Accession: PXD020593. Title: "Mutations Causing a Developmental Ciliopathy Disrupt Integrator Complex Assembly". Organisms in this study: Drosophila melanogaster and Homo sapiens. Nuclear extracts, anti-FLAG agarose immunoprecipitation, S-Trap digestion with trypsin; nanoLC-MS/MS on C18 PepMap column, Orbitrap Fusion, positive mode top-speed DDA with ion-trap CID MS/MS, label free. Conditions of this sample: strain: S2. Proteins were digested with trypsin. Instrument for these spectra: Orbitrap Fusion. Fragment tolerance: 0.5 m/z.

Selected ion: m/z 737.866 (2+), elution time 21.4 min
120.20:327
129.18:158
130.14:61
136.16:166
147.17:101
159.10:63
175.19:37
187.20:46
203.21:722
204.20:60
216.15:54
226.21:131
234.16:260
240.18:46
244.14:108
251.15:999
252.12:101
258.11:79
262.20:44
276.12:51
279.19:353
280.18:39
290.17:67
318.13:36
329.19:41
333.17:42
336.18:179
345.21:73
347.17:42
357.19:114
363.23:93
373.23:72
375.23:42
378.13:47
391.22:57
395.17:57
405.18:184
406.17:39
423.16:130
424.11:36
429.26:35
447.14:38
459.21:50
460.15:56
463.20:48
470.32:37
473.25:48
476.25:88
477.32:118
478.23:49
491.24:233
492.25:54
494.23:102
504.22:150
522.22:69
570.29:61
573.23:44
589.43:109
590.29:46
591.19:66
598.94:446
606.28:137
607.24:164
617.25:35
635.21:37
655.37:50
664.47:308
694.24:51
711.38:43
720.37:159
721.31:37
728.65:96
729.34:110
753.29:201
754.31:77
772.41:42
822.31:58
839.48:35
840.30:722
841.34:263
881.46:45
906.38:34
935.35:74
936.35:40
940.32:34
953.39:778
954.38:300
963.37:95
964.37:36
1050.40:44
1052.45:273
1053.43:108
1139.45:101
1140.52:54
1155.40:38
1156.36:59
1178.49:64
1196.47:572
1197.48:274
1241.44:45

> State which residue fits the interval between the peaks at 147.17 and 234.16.
The residue matching the gap of 86.99 is serine (S), residue mass 87.03.

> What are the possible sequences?
  FMGSVLSFDKESK, 99%

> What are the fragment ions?
147.17 [y1] | 234.16 [y2] | 363.23 [y3] | 491.24 [y4] | 606.28 [y5] | 753.29 [y6] | 840.30 [y7] | 953.39 [y8] | 477.32 [y8 2+] | 1052.45 [y9] | 1139.45 [y10] | 1196.47 [y11] | 598.94 [y11 2+] | 664.47 [y12 2+] | 279.19 [b2] | 336.18 [b3] | 423.16 [b4] | 522.22 [b5] | 635.21 [b6] | 1241.44 [b11] | 129.18 [y1-H2O] | 216.15 [y2-H2O] | 345.21 [y3-H2O] | 473.25 [y4-H2O] | 822.31 [y7-H2O] | 935.35 [y8-H2O] | 1178.49 [y11-H2O] | 318.13 [b3-H2O] | 405.18 [b4-H2O] | 504.22 [b5-H2O] | 617.25 [b6-H2O] | 251.15 [a2] | 395.17 [a4] | 494.23 [a5] | 607.24 [a6] | 728.65 [p-H2O 2+] | 406.17 [b4-H2O isotope] | 424.11 [b4 isotope] | 492.25 [y4 isotope] | 754.31 [y6 isotope] | 841.34 [y7 isotope] | 954.38 [y8 isotope] | 1053.43 [y9 isotope] | 1140.52 [y10 isotope] | 1197.48 [y11 isotope]

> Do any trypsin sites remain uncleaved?
1 (after K10).

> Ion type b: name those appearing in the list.
b2, b3, b4, b5, b6 and b11.

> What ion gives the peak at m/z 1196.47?
The peak at m/z 1196.47 is the ion y11, which here means the last 11 residues (GSVLSFDKESK), charge 1+.

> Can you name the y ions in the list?
y1, y2, y3, y4, y5, y6, y7, y8, y9, y10, y11 and y12.